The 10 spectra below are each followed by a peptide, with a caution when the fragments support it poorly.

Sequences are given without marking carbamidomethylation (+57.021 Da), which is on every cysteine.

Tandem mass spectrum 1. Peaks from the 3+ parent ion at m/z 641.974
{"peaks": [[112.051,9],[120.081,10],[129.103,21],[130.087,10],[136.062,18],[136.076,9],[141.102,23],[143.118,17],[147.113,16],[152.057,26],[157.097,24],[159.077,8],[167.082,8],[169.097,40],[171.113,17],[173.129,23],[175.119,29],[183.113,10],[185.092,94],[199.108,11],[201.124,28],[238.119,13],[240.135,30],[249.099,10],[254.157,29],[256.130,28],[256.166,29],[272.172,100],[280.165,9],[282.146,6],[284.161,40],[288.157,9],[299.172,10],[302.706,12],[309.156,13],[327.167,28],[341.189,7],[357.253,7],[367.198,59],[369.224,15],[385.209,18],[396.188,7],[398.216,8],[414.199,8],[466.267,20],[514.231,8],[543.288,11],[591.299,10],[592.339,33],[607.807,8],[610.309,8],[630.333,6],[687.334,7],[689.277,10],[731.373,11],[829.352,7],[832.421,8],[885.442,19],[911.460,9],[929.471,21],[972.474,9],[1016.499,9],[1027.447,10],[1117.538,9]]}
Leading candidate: [Acetyl]-AAVTVSPAASPTSTTTS[Phospho]PR
Est. probability: 90%
Alternatives: [Acetyl]-AAVTVSPAASPTSTT[Phospho]TSPR 5%
Intensity explained: 67%
From protein: Chitin synthase activator (NCU09322, V5IRJ9)
Location: 2-20
Annotation under the best match:
  175.119 y1
  272.172 y2
  829.352 y7
  1027.447 y9
  514.231 y9++
  185.092 b2
  284.161 b3
  385.209 b4
  543.288 y5-H3PO4
  731.373 y7-H3PO4
  832.421 y8-H3PO4
  929.471 y9-H3PO4
  1016.499 y10-H3PO4
  167.082 b2-H2O
  367.198 b4-H2O
  466.267 b5-H2O
  157.097 a2
  256.166 a3
  141.102 PA-CO internal
  143.118 AV-CO internal
  159.077 AS internal
  169.097 PA internal
  171.113 AV internal
  173.129 VT-CO internal
  183.113 VT-H2O internal
  199.108 PT internal
  201.124 VT internal
  238.119 SPA-H2O internal
  240.135 PAA internal
  256.130 SPA internal
  288.157 TVS internal
  327.167 SPAA internal

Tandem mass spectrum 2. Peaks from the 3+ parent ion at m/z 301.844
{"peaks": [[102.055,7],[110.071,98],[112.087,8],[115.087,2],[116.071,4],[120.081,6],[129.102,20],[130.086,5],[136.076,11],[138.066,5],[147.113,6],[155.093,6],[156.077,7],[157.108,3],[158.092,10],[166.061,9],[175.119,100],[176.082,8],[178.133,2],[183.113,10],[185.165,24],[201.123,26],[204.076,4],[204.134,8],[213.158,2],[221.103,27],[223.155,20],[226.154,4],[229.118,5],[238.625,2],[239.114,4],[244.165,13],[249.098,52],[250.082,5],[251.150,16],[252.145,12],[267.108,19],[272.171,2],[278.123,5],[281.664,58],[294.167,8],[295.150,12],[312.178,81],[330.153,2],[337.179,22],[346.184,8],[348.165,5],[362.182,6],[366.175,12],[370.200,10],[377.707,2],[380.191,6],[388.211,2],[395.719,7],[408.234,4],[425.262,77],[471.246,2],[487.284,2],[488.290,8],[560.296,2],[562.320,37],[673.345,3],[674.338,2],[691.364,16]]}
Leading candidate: LHEVIHR
Est. probability: 99%
Alternatives: n/a
Intensity explained: 63%
From protein: BEAK-2 (bek-2, Q7S6B3)
Location: 714-720
Annotation:
  175.119 y1
  312.178 y2
  425.262 y3
  395.719 y6++
  251.150 b2
  380.191 b3
  157.108 y1-H2O
  158.092 y1-NH3
  294.167 y2-H2O
  295.150 y2-NH3
  408.234 y3-NH3
  362.182 b3-H2O
  223.155 a2
  185.165 VI-CO internal
  201.123 EV-CO internal
  213.158 VI internal
  229.118 EV internal
  239.114 HE-CO internal
  249.098 HE-H2O internal
  267.108 HE internal
  348.165 HEV-H2O internal
  366.175 HEV internal
  102.055 imm. E
  110.071 imm. H
  112.087 imm. R-NH3

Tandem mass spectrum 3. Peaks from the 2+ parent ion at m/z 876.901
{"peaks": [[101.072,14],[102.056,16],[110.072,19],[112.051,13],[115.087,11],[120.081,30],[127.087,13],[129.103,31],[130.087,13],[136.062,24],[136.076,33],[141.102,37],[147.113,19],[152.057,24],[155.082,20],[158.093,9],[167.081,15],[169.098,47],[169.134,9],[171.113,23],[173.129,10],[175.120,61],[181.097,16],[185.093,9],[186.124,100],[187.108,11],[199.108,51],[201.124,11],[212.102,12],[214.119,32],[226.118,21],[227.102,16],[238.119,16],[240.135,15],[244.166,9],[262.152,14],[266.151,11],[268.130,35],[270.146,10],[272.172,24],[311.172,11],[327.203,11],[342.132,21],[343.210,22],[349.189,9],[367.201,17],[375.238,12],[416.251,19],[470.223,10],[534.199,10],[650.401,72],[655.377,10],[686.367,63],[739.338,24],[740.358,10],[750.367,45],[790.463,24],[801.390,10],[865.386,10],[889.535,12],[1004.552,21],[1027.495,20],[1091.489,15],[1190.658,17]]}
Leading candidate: TPS[Phospho]VSVDVAS[Phospho]PPLPAR
Est. probability: 80%
Alternatives: T[Phospho]PSVSVDVAS[Phospho]PPLPAR 15%
From protein: Actin cytoskeleton-regulatory complex protein SLA1 (NCU02978, V5IRG8)
Location: 149-164
Annotation under the best match:
  175.120 y1
  343.210 y3
  650.401 y6
  199.108 b2
  158.093 y1-NH3
  790.463 y8-H3PO4
  889.535 y9-H3PO4
  1004.552 y10-H3PO4
  1190.658 y12-H3PO4
  181.097 b2-H2O
  268.130 b3-H3PO4
  367.201 b4-H3PO4
  534.199 b5-H2O
  171.113 a2

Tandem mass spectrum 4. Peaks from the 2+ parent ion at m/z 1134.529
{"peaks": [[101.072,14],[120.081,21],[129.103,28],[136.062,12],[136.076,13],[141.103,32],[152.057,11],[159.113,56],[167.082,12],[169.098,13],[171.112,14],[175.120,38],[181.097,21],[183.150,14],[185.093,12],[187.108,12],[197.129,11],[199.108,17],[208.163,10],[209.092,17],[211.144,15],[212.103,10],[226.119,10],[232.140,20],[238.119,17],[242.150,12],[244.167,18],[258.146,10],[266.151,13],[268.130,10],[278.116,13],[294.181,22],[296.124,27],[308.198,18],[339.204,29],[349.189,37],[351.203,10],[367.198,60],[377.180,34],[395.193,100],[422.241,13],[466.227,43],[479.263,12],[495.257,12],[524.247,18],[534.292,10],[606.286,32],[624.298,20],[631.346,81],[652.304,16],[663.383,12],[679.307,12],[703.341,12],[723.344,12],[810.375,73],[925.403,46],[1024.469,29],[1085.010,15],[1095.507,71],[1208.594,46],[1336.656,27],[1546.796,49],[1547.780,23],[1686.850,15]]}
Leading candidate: EPSVAGT[Phospho]PLQIAVDSAQEYGR
Est. probability: 90%
Alternatives: EPS[Phospho]VAGTPLQIAVDSAQEYGR 10%
Intensity explained: 58%
From protein: Phosphatidylserine decarboxylase proenzyme 2 (PSD2, Q1K8E2)
Location: 379-399
Annotation under the best match:
  175.120 y1
  232.140 y2
  524.247 y4
  652.304 y5
  723.344 y6
  810.375 y7
  925.403 y8
  1024.469 y9
  1095.507 y10
  1208.594 y11
  1336.656 y12
  1546.796 y14
  1686.850 y16-H3PO4
  209.092 b2-H2O
  296.124 b3-H2O
  395.193 b4-H2O
  466.227 b5-H2O
  624.298 b7-H3PO4
  199.108 a2
  159.113 SV-CO internal
  167.082 PS-H2O internal
  169.098 SV-H2O internal
  171.112 VA internal
  183.150 PL-CO internal
  185.093 PS internal
  187.108 SV internal
  211.144 PL internal
  242.150 LQ internal
  258.146 SVA internal
  339.204 PLQ internal
  101.072 imm. Q
  136.076 imm. Y

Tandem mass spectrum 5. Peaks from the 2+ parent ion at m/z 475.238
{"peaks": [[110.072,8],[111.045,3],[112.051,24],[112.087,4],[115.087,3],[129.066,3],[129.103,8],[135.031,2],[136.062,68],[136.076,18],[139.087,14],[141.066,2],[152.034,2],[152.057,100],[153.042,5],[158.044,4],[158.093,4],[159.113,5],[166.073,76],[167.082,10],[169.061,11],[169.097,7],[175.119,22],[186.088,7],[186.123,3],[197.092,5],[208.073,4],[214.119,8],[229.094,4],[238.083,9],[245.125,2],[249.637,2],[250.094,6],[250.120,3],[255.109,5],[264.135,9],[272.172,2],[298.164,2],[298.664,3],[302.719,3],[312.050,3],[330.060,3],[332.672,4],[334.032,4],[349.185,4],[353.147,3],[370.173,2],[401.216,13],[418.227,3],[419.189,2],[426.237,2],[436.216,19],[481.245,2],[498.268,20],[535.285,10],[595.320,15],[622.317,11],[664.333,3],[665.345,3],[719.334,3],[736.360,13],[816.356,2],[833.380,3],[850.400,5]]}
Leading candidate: VNNSVSSSR
Est. probability: 99%
Alternatives: n/a
Intensity explained: 19%
From protein: Ribosomal protein L26 (NCU03565, Q1K4V7)
Location: 4-12
Annotation:
  175.119 y1
  349.185 y3
  436.216 y4
  535.285 y5
  622.317 y6
  736.360 y7
  850.400 y8
  214.119 b2
  158.093 y1-NH3
  245.125 y2-NH3
  419.189 y4-NH3
  719.334 y7-NH3
  833.380 y8-NH3
  197.092 b2-NH3
  186.123 a2
  112.087 imm. R-NH3

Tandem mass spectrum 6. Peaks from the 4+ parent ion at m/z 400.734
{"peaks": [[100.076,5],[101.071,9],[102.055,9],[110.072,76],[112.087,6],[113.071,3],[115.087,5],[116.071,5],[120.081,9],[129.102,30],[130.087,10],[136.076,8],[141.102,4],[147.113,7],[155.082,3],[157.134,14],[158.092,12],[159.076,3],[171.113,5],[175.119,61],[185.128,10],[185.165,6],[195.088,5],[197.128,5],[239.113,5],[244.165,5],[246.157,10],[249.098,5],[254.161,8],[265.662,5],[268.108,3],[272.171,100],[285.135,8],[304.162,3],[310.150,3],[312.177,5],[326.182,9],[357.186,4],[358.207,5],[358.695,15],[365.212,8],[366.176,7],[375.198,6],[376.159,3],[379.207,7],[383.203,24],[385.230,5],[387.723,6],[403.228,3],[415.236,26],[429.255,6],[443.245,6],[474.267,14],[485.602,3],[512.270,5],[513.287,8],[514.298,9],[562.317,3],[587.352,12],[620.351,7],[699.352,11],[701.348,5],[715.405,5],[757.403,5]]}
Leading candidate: KPRPPTAHQLAVER
Est. probability: 90%
Alternatives: n/a
Intensity explained: 33%
From protein: INO80 chromatin remodeling complex (NCU01362, Q1K6N4)
Location: 457-470
Annotation:
  175.119 y1
  304.162 y2
  403.228 y3
  474.267 y4
  587.352 y5
  715.405 y6
  358.207 y6++
  158.092 y1-NH3
  310.150 TAH internal
  379.207 HQL internal
  620.351 PRPPTA internal
  101.071 imm. Q
  102.055 imm. E
  110.072 imm. H
  112.087 imm. R-NH3

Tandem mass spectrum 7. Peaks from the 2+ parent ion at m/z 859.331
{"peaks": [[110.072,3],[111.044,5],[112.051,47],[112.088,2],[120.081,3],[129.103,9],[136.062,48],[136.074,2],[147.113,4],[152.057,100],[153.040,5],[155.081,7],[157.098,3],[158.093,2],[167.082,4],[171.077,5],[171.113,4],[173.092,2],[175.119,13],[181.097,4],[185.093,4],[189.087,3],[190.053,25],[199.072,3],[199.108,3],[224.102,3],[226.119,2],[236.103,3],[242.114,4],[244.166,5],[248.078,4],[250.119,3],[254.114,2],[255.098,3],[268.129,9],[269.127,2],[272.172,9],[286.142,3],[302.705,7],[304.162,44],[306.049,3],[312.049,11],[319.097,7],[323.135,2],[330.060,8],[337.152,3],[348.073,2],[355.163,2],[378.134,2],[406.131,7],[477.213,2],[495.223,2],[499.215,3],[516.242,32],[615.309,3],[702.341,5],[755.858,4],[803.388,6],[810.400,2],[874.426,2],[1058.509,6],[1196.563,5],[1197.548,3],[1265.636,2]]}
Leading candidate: [Acetyl]-M[Oxidation]ESSS[Phospho]PSATSVPDER
Est. probability: 85%
Alternatives: [Acetyl]-M[Oxidation]ESS[Phospho]SPSATSVPDER 15%
Intensity explained: 30%
From protein: MYND domain-containing protein (NCU00089, U9WGN3)
Location: 1-15
Annotation under the best match:
  175.119 y1
  304.162 y2
  516.242 y4
  615.309 y5
  702.341 y6
  803.388 y7
  874.426 y8
  1058.509 y10
  190.053 b1
  319.097 b2
  406.131 b3
  158.093 y1-NH3
  499.215 y4-NH3
  255.098 b2-CH4SO
  378.134 a3
  112.088 imm. R-NH3

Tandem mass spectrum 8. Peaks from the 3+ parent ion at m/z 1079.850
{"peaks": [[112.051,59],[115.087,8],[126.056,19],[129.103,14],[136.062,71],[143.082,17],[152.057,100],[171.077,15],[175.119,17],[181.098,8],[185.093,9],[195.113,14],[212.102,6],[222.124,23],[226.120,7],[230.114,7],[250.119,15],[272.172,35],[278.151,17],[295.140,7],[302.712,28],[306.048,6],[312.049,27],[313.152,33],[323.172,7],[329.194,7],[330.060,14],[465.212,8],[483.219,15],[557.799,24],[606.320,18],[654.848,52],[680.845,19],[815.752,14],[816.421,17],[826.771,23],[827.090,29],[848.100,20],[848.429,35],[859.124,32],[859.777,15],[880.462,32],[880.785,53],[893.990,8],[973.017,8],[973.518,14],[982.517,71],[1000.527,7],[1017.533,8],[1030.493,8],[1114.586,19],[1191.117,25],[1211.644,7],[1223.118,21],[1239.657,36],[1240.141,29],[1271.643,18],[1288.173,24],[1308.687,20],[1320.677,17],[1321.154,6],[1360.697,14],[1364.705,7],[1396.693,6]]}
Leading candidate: AASTST[Phospho]PPPQQM[Oxidation]SARPPQPPPPTTAVSASQR
Est. probability: 70%
Alternatives: AASTS[Phospho]TPPPQQM[Oxidation]SARPPQPPPPTTAVSASQR 15%
From protein: SANT domain-containing protein (NCU10346, V5IN25)
Location: 2031-2061
Annotation under the best match:
  175.119 y1
  1017.533 y10
  1114.586 y11
  557.799 y11++
  1211.644 y12
  606.320 y12++
  1308.687 y13
  654.848 y13++
  893.990 y17++
  973.017 y19++
  1223.118 y23++
  1271.643 y24++
  143.082 b2
  230.114 b3
  222.124 y4-H2O++
  1191.117 y23-CH4SO++
  212.102 b3-H2O
  313.152 b4-H2O
  115.087 a2
  323.172 PPQ internal
  973.518 y19++ 13C

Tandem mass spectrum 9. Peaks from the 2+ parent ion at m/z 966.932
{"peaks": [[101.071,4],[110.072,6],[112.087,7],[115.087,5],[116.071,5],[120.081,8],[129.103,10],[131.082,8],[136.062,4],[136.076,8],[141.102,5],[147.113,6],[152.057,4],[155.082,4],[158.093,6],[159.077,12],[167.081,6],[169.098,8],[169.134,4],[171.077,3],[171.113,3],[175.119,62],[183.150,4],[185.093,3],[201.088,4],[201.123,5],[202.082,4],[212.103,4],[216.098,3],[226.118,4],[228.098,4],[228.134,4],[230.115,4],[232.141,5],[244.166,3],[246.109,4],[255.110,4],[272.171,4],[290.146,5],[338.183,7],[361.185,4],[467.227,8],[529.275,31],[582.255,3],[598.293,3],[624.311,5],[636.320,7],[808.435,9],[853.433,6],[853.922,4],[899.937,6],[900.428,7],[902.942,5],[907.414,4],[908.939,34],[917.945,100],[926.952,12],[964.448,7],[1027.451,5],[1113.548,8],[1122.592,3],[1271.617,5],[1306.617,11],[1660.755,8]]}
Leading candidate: ESSAQGHSSRPIS[Phospho]PAADR
Est. probability: 90%
Alternatives: n/a
Intensity explained: 55%
From protein: Cell division control protein 10 (NCU03515, Q1K4P2)
Location: 306-323
Annotation:
  175.119 y1
  290.146 y2
  361.185 y3
  529.275 y5
  1027.451 b10
  158.093 y1-NH3
  598.293 y6-H3PO4
  808.435 y8-H3PO4
  853.433 y17-H3PO4++
  1306.617 b13-H3PO4
  1660.755 b17-H3PO4
  917.945 parent-H3PO4++
  131.082 SA-CO internal
  141.102 PA-CO internal
  159.077 SA internal
  169.098 PA internal
  228.098 SSA-H2O internal
  246.109 SSA internal
  101.071 imm. Q
  110.072 imm. H
  112.087 imm. R-NH3

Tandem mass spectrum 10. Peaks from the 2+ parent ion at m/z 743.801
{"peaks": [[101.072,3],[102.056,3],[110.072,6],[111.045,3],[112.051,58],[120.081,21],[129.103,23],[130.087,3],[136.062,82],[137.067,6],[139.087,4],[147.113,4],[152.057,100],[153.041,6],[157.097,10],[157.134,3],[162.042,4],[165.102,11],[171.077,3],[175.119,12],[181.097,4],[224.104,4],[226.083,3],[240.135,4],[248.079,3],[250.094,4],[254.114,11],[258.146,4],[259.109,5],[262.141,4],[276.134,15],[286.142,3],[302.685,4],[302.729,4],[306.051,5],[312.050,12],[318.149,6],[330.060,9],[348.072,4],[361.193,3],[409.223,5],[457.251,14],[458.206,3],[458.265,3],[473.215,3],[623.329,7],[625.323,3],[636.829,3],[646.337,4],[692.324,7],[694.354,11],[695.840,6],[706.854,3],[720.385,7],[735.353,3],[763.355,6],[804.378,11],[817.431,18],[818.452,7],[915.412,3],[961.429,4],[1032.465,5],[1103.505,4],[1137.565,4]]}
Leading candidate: GVEAAS[Phospho]EAGTETER
Est. probability: 90%
Alternatives: n/a
Intensity explained: 14%
From protein: Rrn9 domain-containing protein (NCU00926, Q7SFC1)
Location: 608-621
Annotation:
  175.119 y1
  692.324 y6
  763.355 y7
  157.097 b2
  286.142 b3
  961.429 y9-H3PO4
  1032.465 y10-H3PO4
  1103.505 y11-H3PO4
  139.087 b2-H2O
  129.103 a2
  258.146 a3
  102.056 imm. E

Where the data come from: This sample is of Neurospora crassa origin. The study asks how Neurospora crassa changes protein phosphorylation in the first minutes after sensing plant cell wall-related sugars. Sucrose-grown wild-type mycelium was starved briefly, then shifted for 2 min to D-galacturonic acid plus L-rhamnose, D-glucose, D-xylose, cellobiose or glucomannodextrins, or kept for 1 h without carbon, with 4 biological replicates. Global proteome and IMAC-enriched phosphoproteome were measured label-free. Digestion was done with trypsin. Analysis was carried out on Q Exactive.